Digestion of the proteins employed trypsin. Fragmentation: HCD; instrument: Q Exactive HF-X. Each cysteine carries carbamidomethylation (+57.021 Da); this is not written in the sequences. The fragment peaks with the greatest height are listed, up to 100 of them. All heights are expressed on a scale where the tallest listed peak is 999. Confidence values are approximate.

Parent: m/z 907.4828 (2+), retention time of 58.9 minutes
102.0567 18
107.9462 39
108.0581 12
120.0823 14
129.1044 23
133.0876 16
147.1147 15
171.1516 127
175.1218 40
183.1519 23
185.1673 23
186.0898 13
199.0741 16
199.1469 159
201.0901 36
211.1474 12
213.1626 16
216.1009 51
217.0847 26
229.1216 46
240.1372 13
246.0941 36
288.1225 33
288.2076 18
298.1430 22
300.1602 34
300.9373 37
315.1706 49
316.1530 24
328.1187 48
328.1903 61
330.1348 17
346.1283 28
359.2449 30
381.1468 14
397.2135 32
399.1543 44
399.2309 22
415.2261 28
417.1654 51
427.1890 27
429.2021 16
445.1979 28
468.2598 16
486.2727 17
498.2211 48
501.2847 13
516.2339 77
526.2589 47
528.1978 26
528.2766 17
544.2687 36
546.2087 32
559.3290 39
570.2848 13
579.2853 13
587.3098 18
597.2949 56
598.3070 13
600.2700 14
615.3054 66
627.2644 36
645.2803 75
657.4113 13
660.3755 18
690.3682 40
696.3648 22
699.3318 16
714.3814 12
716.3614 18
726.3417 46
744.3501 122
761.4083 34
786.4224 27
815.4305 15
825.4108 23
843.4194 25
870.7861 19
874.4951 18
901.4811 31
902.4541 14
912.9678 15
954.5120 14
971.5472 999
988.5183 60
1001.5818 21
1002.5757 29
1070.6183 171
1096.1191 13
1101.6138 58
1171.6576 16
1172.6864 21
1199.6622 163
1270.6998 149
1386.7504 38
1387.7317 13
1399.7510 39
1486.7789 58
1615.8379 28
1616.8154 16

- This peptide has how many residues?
  It contains 17 residues.

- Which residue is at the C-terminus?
  The residue is arginine (R).

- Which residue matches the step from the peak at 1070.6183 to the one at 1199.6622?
  A residue mass of 129.0426, that of glutamate (E), matches the observed gap of 129.0439.

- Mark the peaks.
  175.1218 y1 +R; 288.2076 y2 +L; 359.2449 y3 +A; 559.3290 y5 +AE; 690.3682 y6 +M; 761.4083 y7 +A; 874.4951 y8 +L; 971.5472 y9 +P; 486.2727 y9++; 1070.6183 y10 +V; 1199.6622 y11 +E; 1270.6998 y12 +A; 1399.7510 y13 +E; 1486.7789 y14 +S; 1615.8379 y15 +E; 199.1469 b2 +VV; 328.1903 b3 +E; 415.2261 b4 +S; 544.2687 b5 +E; 615.3054 b6 +A; 744.3501 b7 +E; 843.4194 b8 +V; 954.5120 y9-NH3; 397.2135 b4-H2O; 526.2589 b5-H2O; 597.2949 b6-H2O; 726.3417 b7-H2O; 825.4108 b8-H2O; 171.1516 a2; 587.3098 a6; 716.3614 a7; 815.4305 a8; 183.1519 PL-CO internal; 199.0741 ES-H2O internal; 201.0901 EA internal; 211.1474 PL internal; 217.0847 ES internal; 229.1216 VE internal; 288.1225 SEA internal; 298.1430 VES-H2O internal; 300.1602 AEV internal; 316.1530 VES internal; 328.1187 ESE-H2O internal; 330.1348 EAE internal; 346.1283 ESE internal; 417.1654 ESEA internal; 429.2021 EAEV internal; 445.1979 VESE internal; 102.0567 E immonium

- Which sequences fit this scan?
    VVESEAEVPLAMAEALR (99%)